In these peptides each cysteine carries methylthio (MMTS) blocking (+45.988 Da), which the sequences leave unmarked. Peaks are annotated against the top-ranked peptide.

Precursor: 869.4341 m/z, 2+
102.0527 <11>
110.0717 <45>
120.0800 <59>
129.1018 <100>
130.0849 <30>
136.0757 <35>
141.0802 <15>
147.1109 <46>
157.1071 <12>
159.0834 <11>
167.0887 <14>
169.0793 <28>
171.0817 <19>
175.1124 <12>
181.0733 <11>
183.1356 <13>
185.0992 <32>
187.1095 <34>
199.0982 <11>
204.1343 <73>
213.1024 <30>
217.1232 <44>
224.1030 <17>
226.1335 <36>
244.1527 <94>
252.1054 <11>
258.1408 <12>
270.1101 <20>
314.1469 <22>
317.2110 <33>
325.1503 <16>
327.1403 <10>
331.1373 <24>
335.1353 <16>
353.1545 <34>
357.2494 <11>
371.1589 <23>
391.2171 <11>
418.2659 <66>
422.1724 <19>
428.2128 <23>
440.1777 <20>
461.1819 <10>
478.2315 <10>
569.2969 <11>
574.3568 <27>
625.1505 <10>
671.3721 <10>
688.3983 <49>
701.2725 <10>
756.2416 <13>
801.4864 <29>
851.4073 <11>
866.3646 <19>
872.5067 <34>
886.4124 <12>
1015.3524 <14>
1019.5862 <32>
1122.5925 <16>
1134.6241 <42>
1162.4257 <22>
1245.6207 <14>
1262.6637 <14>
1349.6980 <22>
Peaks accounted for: 147.1109 (y1), 204.1343 (y2), 418.2659 (y4), 574.3568 (y6), 688.3983 (y7), 801.4864 (y8), 872.5067 (y9), 1019.5862 (y10), 1134.6241 (y11), 1262.6637 (y12), 1349.6980 (y13), 866.3646 (b8), 129.1018 (y1-H2O), 130.0849 (y1-NH3), 187.1095 (y2-NH3), 671.3721 (y7-NH3), 270.1101 (b3-H2O), 371.1589 (b4-H2O), 701.2725 (b7-H2O), 120.0800 (imm. F)
Matches: {"EGTTSQDFAINGVTIGK": "confident, 99%"}
Modifications: none; Formula: C74H120N20O28; Calculated monoisotopic mass: 1736.8581 Da; Precursor mass error: -2.6 ppm; Matched intensity: 45%; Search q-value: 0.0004; Observed mass: 1736.854 Da

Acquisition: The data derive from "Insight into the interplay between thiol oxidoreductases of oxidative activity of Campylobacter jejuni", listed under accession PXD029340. Derived from Campylobacter jejuni subsp. jejuni 81116. Sample conditions: strain: 81116; genome: CP000814; material: cells; extract: periplasmic proteins (osmotic shock, TCA precipitation); medium: BHI with 5% fetal bovine serum; time: 16-18 h; setting: microaerobic, 37 °C. For digestion, trypsin was used. Spectra from Q Exactive.